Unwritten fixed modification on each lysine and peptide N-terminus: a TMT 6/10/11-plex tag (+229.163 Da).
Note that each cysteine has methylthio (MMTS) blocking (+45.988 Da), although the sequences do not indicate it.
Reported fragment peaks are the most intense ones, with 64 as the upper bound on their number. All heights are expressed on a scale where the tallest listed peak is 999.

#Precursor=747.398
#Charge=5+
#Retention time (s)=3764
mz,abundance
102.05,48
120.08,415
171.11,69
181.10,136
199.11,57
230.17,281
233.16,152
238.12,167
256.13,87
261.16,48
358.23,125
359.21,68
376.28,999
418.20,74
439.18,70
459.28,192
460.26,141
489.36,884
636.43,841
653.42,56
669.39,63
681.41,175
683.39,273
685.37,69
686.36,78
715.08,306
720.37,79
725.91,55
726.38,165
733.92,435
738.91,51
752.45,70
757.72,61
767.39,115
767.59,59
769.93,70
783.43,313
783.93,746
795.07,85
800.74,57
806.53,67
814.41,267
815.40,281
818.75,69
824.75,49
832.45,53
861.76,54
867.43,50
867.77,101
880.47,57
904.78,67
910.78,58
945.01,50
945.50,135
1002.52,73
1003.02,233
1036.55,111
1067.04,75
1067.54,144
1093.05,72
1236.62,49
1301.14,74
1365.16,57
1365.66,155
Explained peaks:
mz,ion
376.28,y1 +K
489.36,y2 +L
636.43,y3 +F
806.53,y5 +GI
358.23,b1 +Q
459.28,b2 +T
685.37,b4 +PE
814.41,b5 +E
683.39,b8²⁺ +PPK
783.43,b10²⁺ +EA
945.01,b13²⁺ +PPE
1002.52,b14²⁺ +D
1365.16,b21²⁺
738.91,b9-H2O²⁺
1093.05,b16-NH3²⁺
171.11,int(GI)
181.10,int(TP-H2O)
199.11,int(TP)
233.16,int(IF-CO)
238.12,int(PTG-H2O)
256.13,int(PTG)
261.16,int(IF)
439.18,int(PPED)
681.41,int(EPPK)
752.45,int(PPKEA)
102.05,immonium E
120.08,immonium F
230.17,cleaved tag
1365.66,b21²⁺ iso1
Best hit: QTPEEPPKEAPPEDQ(-17.03)SPTAEEPTGIFLK
Certainty: moderate
Also possible: -
Precursor neutral mass: 3731.954 Da

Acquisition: Origin (species): Mus musculus. Experimental condition: strain: C57BL/6J; material: quadriceps muscle; extract: TiO2 phosphopeptide enrichment (acetyl-lysine flow-through); sex: male; mixed groups: young, aged, aged + Corylin, pooled reference. The digest was prepared with trypsin. The data come from Orbitrap Fusion Lumos.